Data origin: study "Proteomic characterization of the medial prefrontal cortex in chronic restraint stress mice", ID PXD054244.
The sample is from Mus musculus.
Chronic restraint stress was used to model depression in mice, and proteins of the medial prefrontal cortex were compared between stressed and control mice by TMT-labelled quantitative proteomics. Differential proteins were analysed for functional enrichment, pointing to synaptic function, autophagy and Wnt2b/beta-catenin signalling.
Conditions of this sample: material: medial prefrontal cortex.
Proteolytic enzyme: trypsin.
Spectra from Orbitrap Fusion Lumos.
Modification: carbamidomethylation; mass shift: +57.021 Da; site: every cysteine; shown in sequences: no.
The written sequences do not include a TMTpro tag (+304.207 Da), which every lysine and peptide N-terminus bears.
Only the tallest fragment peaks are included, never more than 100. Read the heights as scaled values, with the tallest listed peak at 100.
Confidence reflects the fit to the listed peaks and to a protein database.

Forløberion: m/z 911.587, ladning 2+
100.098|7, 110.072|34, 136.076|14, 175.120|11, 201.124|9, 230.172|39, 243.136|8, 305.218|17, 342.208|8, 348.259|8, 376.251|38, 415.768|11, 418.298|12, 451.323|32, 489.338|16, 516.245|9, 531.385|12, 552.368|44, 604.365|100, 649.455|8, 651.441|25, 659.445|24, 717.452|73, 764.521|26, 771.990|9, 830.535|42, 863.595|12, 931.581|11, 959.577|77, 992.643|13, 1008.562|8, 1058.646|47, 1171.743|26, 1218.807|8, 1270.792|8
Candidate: ALDLIEVLVTK
Reliability: 99%
Mods: only the fixed ones | Molecular formula: C72[13C]14H150N14[15N]4O23 | Explained intensity: 76% | Backbone bonds with an ion: 10 of 10 | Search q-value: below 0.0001 | Organism: Mus musculus | Measured neutral mass: 1821.159 Da
Peak annotations: 201.124 is internal-VT | 243.136 is internal-IE | 305.218 is cleaved tag | 348.259 is a1 | 376.251 is b1 | 451.323 is y1 | 489.338 is b2 | 552.368 is y2 | 604.365 is b3 | 651.441 is y3 | 717.452 is b4 | 764.521 is y4 | 830.535 is b5 | 863.595 is y5 | 931.581 is a6 | 959.577 is b6 | 992.643 is y6 | 1058.646 is b7 | 1171.743 is b8 | 1218.807 is y8 | 1270.792 is b9